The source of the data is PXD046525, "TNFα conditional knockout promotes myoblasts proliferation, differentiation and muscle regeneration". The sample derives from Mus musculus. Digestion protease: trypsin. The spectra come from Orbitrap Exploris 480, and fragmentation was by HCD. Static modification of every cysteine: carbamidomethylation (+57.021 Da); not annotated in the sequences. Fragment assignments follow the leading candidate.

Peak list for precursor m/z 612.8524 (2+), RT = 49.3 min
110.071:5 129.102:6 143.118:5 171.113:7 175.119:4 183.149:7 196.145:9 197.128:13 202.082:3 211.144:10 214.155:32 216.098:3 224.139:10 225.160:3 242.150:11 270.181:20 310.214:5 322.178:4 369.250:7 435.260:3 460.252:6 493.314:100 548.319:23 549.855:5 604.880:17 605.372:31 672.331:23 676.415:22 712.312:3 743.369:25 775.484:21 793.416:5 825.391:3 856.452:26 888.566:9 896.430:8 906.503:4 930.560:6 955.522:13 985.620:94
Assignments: {"y(8)+": 856.452, "y(7)+": 743.369, "y(6)+": 672.331, "b(3)+": 270.181, "y(9)+": 955.522, "b(4)+": 369.250, "b(2)+": 171.113, "y(4)+": 460.252, "a(2)+": 143.118, "y(1)+": 175.119}
Shortlist:
1. GLVVIAPDTSPR [99%]
Modified residues: none; Calculated mass: 1223.6874 Da; Mass error: +2.3 ppm; Bond coverage: 7 of 11; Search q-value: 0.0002; Protein: S-formylglutathione hydrolase (Esd, Q9R0P3); Precursor neutral mass: 1223.690 Da; Termini: one end was not made by the enzyme; Stretches of unproven order: G1-L2, P7-D8, T9-P11